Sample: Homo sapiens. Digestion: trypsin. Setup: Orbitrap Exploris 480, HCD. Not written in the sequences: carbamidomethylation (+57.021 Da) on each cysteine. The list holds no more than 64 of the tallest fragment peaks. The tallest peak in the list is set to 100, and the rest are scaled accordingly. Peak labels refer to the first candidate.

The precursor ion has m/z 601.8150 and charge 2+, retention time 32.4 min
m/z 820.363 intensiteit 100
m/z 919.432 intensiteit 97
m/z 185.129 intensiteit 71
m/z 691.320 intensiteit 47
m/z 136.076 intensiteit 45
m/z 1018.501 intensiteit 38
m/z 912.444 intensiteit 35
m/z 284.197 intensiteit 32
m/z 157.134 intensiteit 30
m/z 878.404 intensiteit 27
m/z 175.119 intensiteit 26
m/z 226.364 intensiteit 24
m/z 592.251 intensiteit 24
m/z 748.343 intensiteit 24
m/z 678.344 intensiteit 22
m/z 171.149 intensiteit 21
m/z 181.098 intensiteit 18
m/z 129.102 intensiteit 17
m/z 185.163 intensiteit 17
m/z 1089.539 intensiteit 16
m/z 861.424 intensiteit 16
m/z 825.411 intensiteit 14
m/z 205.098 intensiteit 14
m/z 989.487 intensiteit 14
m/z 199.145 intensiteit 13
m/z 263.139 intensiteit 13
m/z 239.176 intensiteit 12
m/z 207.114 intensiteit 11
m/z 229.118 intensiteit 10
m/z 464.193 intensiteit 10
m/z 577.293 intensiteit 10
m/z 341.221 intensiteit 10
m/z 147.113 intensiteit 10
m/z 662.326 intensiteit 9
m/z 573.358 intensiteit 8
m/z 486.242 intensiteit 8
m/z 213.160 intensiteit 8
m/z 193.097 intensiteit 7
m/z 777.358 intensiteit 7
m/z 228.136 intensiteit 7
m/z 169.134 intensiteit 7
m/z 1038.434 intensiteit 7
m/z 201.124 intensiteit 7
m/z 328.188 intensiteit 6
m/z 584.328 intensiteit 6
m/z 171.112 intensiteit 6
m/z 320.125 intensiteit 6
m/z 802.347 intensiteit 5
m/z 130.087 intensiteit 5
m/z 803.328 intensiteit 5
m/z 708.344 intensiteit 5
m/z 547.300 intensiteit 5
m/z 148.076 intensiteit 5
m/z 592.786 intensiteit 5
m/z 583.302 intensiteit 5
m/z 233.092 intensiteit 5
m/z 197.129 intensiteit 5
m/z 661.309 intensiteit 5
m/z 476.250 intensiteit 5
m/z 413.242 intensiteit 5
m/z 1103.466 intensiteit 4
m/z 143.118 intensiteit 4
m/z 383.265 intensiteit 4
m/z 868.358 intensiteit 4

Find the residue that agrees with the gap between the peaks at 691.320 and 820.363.
A difference of 129.043 is observed; it matches glutamate (E), residue mass 129.043.

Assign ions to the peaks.
175.119 y1+ +R, 464.193 y3+ +CE, 592.251 y4+ +Q, 691.320 y5+ +V, 820.363 y6+ +E, 919.432 y7+ +V, 1018.501 y8+ +V, 1089.539 y9+ +A, 185.129 b2+ +LA, 284.197 b3+ +V, 383.265 b4+ +V, 802.347 y6-H2O+, 157.134 a2+, 143.118 internal-AV-CO, 171.112 internal-AV, 171.149 internal-VV-CO, 199.145 internal-VV, 201.124 internal-VE-CO, 228.136 internal-VQ, 229.118 internal-VE, 328.188 internal-VVE

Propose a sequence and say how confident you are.
LAVVEVQCER
Confidence: 0.99

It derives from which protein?
Probable E3 ubiquitin-protein ligase HECTD4 (HECTD4, Q9Y4D8), residues 1905 to 1914.